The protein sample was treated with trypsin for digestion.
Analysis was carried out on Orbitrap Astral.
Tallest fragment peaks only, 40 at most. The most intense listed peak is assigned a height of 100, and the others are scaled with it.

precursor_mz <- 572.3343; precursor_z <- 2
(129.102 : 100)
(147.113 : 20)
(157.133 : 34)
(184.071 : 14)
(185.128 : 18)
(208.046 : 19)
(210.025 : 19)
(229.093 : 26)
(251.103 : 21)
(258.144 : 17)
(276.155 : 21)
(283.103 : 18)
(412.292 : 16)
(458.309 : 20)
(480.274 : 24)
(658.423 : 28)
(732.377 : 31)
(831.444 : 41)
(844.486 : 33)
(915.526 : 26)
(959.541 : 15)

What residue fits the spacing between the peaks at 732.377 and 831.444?
Subtraction gives 99.067, which matches the residue mass of valine (V) (99.068).

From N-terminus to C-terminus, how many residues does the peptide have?
10 residues.

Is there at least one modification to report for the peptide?
The answer is no.

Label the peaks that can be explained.
147.113 -> y1 +K, 276.155 -> y2 +E, 732.377 -> y6, 831.444 -> y7 +V, 959.541 -> y8 +K, 480.274 -> y8++, 185.128 -> b2 +AL, 412.292 -> b4 +KV, 129.102 -> y1-H2O, 258.144 -> y2-H2O, 157.133 -> a2

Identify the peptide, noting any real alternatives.
ALKVEVLDEK
Match confidence: confident
Likely interfering peptide: NNAGETVLLGR/2 at m/z 572.31, with 229.093 -> b2, 458.309 -> y4, 658.423 -> y6, 844.486 -> y8, 915.526 -> y9